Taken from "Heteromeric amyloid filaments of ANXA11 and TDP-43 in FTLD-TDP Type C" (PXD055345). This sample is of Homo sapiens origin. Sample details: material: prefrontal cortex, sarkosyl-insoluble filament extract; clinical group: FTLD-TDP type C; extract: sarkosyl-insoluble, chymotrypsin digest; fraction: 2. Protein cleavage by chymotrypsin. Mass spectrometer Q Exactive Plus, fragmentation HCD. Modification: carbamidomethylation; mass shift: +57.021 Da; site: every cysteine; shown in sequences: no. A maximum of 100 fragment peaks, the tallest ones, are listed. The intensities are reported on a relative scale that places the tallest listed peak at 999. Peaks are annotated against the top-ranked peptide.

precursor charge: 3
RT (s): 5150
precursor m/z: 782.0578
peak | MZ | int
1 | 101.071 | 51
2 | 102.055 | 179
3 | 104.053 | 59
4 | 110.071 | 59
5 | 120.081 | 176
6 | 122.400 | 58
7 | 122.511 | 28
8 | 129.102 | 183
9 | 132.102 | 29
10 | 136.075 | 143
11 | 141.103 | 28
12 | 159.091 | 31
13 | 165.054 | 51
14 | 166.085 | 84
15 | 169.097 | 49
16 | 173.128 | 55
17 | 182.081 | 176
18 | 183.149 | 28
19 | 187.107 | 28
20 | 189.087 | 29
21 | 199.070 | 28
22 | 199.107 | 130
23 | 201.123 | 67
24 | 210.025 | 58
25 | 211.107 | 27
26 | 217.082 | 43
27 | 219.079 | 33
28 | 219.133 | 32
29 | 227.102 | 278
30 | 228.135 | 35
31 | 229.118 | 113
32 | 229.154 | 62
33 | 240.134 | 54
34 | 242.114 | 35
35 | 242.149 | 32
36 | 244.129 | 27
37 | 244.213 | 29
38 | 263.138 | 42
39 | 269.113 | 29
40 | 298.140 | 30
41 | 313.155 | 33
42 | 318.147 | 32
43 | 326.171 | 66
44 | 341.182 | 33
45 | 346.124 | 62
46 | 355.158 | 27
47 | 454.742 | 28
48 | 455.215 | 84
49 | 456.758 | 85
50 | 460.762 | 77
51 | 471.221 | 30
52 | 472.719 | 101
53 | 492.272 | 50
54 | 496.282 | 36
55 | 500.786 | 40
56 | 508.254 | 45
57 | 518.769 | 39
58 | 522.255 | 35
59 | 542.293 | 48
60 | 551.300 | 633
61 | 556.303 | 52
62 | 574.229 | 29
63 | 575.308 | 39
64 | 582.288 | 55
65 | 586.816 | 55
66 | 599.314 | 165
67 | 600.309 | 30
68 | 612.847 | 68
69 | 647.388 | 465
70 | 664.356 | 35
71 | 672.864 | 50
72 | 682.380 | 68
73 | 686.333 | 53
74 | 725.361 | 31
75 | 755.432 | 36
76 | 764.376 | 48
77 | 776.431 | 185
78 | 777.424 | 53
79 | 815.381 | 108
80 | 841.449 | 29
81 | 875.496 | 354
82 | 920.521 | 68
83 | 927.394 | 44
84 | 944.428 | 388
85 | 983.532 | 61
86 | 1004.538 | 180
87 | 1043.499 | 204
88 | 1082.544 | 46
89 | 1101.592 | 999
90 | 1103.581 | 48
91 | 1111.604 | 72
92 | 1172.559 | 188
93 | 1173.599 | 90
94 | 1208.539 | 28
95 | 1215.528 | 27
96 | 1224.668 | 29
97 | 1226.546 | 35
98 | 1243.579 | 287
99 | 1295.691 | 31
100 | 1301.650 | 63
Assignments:
182.081 → y1
647.388 → y5
776.431 → y6
875.496 → y7
1004.538 → y8
1101.592 → y9
551.300 → y9(2+)
586.816 → y10(2+)
599.314 → b5
815.381 → b7
944.428 → b8
472.719 → b8(2+)
1043.499 → b9
522.255 → b9(2+)
1243.579 → b11
263.138 → y2-18
542.293 → y9-18(2+)
240.134 → b2-18
355.158 → b3-17
582.288 → b5-17
1226.546 → b11-17
141.103 → AP-28 internal
169.097 → AP internal
173.128 → IS-28 internal
189.087 → SE-28 internal
199.070 → SE-18 internal
199.107 → PE-28 internal
201.123 → IS internal
211.107 → EV-18 internal
217.082 → SE internal
227.102 → PE internal
228.135 → NI internal
229.118 → EV internal
298.140 → EAP internal
326.171 → PEV internal
346.124 → SEE internal
455.215 → PEVE internal
471.221 → ENNI internal
102.055 → imm(E)
136.075 → imm(Y)
Match: KENNISEEVEAPEVEPRLVY
Est. probability: 0.99
Elemental formula: C102H162N26O37
Monoisotopic mass: 2343.1594 Da
Precursor error: -3.3 ppm
Explained intensity: 66%
Bond coverage: 11 of 19
Order taken from the database: K1-I5, S6-E7, P16-V19